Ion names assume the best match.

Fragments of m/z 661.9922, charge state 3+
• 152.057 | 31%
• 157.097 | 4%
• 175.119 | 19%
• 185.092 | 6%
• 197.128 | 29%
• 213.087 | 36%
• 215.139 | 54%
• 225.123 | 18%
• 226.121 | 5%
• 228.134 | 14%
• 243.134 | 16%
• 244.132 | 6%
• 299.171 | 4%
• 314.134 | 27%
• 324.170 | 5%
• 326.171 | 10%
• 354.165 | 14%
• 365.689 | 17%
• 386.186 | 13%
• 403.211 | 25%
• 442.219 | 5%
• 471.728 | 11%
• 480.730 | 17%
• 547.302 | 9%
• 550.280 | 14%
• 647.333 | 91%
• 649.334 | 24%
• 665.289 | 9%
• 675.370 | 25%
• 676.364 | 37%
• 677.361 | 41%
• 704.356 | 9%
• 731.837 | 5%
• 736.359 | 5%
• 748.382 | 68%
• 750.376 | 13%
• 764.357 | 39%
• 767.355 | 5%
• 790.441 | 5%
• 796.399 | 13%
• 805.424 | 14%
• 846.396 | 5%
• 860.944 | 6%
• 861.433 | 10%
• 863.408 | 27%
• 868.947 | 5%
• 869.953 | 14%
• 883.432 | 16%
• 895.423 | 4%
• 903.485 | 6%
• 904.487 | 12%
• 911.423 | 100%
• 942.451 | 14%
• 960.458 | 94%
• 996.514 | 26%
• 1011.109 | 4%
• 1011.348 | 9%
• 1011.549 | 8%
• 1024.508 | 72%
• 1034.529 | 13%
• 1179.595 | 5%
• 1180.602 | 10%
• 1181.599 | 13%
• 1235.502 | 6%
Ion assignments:
y(1)	175.12
int(PD-CO)	185.09
int(PD)	213.09
int(PDT)	314.13
y(5)++	324.17
int(LPD)	326.17
y(6)-H2O++	365.69
y(3)-NH3	386.19
y(3)	403.21
y(8)-H2O++	471.73
y(8)++	480.73
y(4)	550.28
y(5)	647.33
b(5)	665.29
a(6)	736.36
y(6)	748.38
b(6)	764.36
y(7)	863.41
a(7)	883.43
b(7)	911.42
y(8)-H2O	942.45
y(8)	960.46
a(8)	996.51
b(8)	1024.51
Likeliest peptide: DYRETVFLPDTPFPMR
How sure: 0.99
Modified residues: none
Calculated mass: 1982.9560 Da
Explained intensity: 59%
Bond coverage: 10 of 15
Protein: Isoleucine--tRNA ligase (ileS, Q9AAA5)
Neutral mass: 1982.955 Da
Stretches of unproven order: D1-T5, P14-M15

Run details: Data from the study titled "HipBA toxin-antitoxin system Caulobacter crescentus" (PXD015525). The sample analysed here came from Caulobacter vibrioides NA1000. The sample: strain: NA1000; material: cells; genotype: wild type; time: exponential phase; medium: PYE; extract: SCX fraction, IMAC phosphopeptide enrichment. Digested with trypsin. Instrument and fragmentation method: Q Exactive, HCD.